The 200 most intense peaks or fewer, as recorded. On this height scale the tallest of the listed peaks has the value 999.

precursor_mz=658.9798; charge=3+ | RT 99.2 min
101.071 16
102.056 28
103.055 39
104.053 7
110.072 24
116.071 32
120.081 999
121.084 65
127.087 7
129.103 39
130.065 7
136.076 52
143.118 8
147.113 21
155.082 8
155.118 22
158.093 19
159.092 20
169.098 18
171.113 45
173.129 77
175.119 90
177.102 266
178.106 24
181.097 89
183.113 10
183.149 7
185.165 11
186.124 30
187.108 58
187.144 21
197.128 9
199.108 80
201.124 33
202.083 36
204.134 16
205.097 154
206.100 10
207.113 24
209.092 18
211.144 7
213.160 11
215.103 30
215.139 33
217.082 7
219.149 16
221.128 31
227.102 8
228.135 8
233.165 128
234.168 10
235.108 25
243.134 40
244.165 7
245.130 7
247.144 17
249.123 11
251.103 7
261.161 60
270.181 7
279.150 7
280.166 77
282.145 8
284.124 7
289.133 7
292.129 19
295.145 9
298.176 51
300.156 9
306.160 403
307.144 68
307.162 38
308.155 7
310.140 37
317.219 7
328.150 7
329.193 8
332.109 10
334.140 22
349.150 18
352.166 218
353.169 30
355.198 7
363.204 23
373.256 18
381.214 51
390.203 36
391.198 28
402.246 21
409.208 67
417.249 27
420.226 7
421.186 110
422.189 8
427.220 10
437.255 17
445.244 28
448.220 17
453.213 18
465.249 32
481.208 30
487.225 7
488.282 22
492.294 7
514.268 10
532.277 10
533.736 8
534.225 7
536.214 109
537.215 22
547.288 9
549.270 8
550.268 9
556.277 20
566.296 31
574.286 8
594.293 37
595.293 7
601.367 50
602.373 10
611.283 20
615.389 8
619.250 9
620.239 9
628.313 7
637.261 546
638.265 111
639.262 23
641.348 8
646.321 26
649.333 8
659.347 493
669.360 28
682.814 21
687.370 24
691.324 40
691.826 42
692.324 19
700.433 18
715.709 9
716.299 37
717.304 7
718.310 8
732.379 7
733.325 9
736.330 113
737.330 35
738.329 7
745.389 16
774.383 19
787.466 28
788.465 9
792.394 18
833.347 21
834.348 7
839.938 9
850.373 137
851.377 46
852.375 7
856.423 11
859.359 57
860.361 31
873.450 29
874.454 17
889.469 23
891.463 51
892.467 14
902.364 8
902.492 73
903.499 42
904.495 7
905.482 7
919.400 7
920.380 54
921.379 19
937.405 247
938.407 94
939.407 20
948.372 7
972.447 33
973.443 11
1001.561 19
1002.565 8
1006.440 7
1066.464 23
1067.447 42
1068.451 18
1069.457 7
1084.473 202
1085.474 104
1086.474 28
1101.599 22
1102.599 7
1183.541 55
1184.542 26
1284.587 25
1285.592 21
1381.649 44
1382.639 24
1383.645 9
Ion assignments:
102.056  imm E
104.053  imm M
120.081  imm F
121.084  imm F iso1
158.093  y(1)-NH3
171.113  int. PT-CO
173.129  int. TV-CO
175.119  y(1)
177.102  a(2)
178.106  a(2) iso1
181.097  int. PT-H2O
183.113  int. TV-H2O
199.108  int. PT
201.124  int. TV
202.083  int. SN
205.097  b(2)
206.100  b(2) iso1
207.113  int. FS-CO
209.092  int. EP-H2O
215.139  int. IE-CO
217.082  int. TD
219.149  int. VF-CO
227.102  int. EP
233.165  int. FI-CO
234.168  int. FI-CO iso1
235.108  int. FS
243.134  int. IE
247.144  int. VF
261.161  int. FI
280.166  int. PTV-H2O
289.133  y(2)-NH3
295.145  int. FF
298.176  int. PTV
306.160  y(2)
307.162  y(2) iso1
310.140  int. EPT-H2O
328.150  int. EPT
332.109  int. TDD
349.150  int. FSN
352.166  b(3)
353.169  b(3) iso1
390.203  int. FIE
421.186  y(3)
422.189  y(3) iso1
427.220  int. EPTV
437.255  a(4)
445.244  int. PTVF
448.220  int. VFSN
465.249  b(4)
532.277  int. PTVFS
533.736  y(9)-H2O 2+
534.225  y(9)-NH3 2+
536.214  y(4)
537.215  y(4) iso1
566.296  a(5)
594.293  b(5)
595.293  b(5) iso1
619.250  y(5)-H2O
620.239  y(5)-NH3
637.261  y(5)
638.265  y(5) iso1
639.262  y(5) iso2
646.321  int. PTVFSN
682.814  y(12)-NH3 2+
691.324  y(12) 2+
691.826  y(12) 2+ iso1
692.324  y(12) 2+ iso2
736.330  y(6)
737.330  y(6) iso1
738.329  y(6) iso2
774.383  b(7)-H2O
792.394  b(7)
833.347  y(7)-NH3
834.348  y(7)-NH3 iso1
850.373  y(7)
851.377  y(7) iso1
852.375  y(7) iso2
873.450  b(8)-H2O
874.454  b(8)-H2O iso1
891.463  b(8)
892.467  b(8) iso1
919.400  y(8)-H2O
920.380  y(8)-NH3
921.379  y(8)-NH3 iso1
937.405  y(8)
938.407  y(8) iso1
939.407  y(8) iso2
1066.464  y(9)-H2O
1067.447  y(9)-NH3
1068.451  y(9)-NH3 iso1
1069.457  y(9)-NH3 iso2
1084.473  y(9)
1085.474  y(9) iso1
1086.474  y(9) iso2
1183.541  y(10)
1184.542  y(10) iso1
1284.587  y(11)
1285.592  y(11) iso1
1381.649  y(12)
Top hit: GFFIEPTVFSNVTDDMR - 0.99
Chemical formula: C89H131N21O28S | Source protein: Retinal dehydrogenase 2 (ALDH1A2, O94788) | Residues: 396-412 | Observed mass: 1973.918 Da

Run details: Sample source (organism): Homo sapiens. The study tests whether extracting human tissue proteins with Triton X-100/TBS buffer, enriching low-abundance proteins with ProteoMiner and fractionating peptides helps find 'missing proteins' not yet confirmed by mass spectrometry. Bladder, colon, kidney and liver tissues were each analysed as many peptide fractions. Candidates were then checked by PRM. Experimental condition: material: kidney tissue; method: LC-MS/MS, Q Exactive HF. Proteolysis was carried out with trypsin. MS2 fragmentation method: HCD.